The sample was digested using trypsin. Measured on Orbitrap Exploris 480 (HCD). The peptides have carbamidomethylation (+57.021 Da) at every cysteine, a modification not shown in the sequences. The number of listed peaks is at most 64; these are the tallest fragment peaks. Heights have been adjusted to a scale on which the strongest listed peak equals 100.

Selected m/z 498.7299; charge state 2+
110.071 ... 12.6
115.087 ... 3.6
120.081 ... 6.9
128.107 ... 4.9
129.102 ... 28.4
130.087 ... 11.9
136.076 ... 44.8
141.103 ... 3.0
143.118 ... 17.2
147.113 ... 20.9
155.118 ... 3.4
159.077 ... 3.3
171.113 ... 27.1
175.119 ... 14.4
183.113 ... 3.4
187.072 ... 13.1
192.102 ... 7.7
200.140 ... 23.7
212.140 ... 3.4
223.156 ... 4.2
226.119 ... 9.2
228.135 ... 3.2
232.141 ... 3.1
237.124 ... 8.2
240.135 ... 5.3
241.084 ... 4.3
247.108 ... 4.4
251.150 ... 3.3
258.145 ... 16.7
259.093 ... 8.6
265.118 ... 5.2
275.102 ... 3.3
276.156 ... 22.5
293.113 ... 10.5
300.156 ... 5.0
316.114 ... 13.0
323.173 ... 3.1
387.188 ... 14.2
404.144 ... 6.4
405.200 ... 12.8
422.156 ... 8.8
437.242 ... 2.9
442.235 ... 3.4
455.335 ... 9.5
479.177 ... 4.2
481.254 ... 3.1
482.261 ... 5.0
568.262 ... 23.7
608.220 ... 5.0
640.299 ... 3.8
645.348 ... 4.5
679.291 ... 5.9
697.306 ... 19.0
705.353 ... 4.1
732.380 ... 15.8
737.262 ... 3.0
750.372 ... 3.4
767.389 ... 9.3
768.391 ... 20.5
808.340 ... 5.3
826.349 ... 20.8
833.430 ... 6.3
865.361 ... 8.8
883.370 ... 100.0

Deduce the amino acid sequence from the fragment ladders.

The precursor ion (m/z 498.7299, charge 2+) has a neutral mass of 995.445 Da.

Reading the y ions from the C-terminus, with water plus a proton (19.018) as the start:
y1 147.113: +128.095 = K
y2 276.156: +129.043 = E
y3 405.200: +129.044 = E
y4 568.262: +163.062 = Y
y5 697.306: +129.044 = E
y6 826.349: +129.043 = E
y7 883.370: +57.021 = G
The last y ion falls 113.08 short of MH+, which corresponds to L/I

b ions, from the N-terminus, starting at a proton (1.007):
b2 171.113: +170.106 = a gap (could be A + V, or G + L/I, in either order)
b3 300.156: +129.043 = E

The match is the peptide LGEEYEEK. Its calculated mass is 995.445 Da. The mass differences alone cannot distinguish L from I.

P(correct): 0.99
Annotated peaks: 883.370: y7 | 136.076: imm(Y) | 129.102: y1-H2O | 171.113: b2 | 568.262: y4 | 276.156: y2 | 147.113: y1 | 826.349: y6 | 697.306: y5 | 143.118: a2 | 258.145: y2-H2O | 387.188: y3-H2O | 187.072: int GE | 316.114: int GEE | 405.200: y3 | 130.087: y1-NH3 | 293.113: int EY | 865.361: y7-H2O | 422.156: int EEY | 259.093: int EE | 404.144: int EEY-H2O | 679.291: y5-H2O | 808.340: y6-H2O | 265.118: int EY-CO | 300.156: b3 | 241.084: int EE-H2O | 479.177: int GEEY | 159.077: int GE-CO | 275.102: int EY-H2O